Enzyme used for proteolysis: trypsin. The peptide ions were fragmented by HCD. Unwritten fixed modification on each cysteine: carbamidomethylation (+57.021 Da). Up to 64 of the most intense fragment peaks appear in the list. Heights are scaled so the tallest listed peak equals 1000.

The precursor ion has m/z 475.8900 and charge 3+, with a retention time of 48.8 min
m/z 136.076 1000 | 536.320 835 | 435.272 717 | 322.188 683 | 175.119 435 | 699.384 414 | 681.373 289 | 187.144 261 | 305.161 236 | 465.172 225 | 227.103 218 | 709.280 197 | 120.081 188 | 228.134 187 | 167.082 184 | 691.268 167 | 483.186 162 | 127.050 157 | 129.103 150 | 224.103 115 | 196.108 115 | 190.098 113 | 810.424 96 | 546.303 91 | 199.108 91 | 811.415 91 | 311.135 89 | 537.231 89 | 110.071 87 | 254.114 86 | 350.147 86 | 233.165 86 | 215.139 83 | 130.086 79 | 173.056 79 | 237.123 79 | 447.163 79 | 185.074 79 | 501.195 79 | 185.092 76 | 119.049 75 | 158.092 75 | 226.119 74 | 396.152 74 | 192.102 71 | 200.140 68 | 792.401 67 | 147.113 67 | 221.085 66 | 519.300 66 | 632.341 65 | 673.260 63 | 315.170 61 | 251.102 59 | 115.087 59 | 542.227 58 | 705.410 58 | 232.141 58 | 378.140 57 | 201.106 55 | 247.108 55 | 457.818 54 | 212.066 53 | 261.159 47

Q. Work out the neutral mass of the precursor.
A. 1424.648 Da; that is (m/z − 1.00728) times 3.

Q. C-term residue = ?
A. R, that is, arginine.

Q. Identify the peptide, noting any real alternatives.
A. GDGSPSPEYTLFR (very likely, 90%)

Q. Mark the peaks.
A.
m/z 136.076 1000 [imm Y] | 536.320 835 [y4] | 435.272 717 [y3] | 322.188 683 [y2] | 175.119 435 [y1] | 699.384 414 [y5] | 681.373 289 [y5-H2O] | 187.144 261 [internal-TL-CO] | 305.161 236 [y2-NH3] | 465.172 225 [unknown] | 227.103 218 [internal-PE] | 709.280 197 [b8-H2O] | 120.081 188 [imm F] | 228.134 187 [unknown] | 167.082 184 [internal-SP-H2O] | 691.268 167 [unknown] | 483.186 162 [b6-H2O] | 127.050 157 [unknown] | 129.103 150 [unknown] | 224.103 115 [unknown] | 196.108 115 [unknown] | 190.098 113 [unknown] | 810.424 96 [unknown] | 546.303 91 [unknown] | 199.108 91 [internal-PE-CO] | 811.415 91 [unknown] | 311.135 89 [unknown] | 537.231 89 [unknown] | 110.071 87 [unknown] | 254.114 86 [unknown] | 350.147 86 [unknown] | 233.165 86 [internal-LF-CO] | 215.139 83 [internal-TL] | 130.086 79 [unknown] | 173.056 79 [b2] | 237.123 79 [unknown] | 447.163 79 [unknown] | 185.074 79 [unknown] | 501.195 79 [b6] | 185.092 76 [internal-SP] | 119.049 75 [unknown] | 158.092 75 [y1-NH3] | 226.119 74 [unknown] | 396.152 74 [b5-H2O] | 192.102 71 [unknown] | 200.140 68 [unknown] | 792.401 67 [unknown] | 147.113 67 [unknown] | 221.085 66 [unknown] | 519.300 66 [unknown] | 632.341 65 [unknown] | 673.260 63 [unknown] | 315.170 61 [unknown] | 251.102 59 [unknown] | 115.087 59 [unknown] | 542.227 58 [unknown] | 705.410 58 [unknown] | 232.141 58 [unknown] | 378.140 57 [unknown] | 201.106 55 [unknown] | 247.108 55 [unknown] | 457.818 54 [unknown] | 212.066 53 [b3-H2O] | 261.159 47 [internal-LF]

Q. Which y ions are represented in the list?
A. y1, y2, y3, y4 and y5.

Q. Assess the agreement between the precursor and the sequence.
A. m/z (calc) = 475.8930; error = -6.3 ppm.

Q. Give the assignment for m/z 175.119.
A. The ion y1 accounts for m/z 175.119: the last residue (R), charge 1+.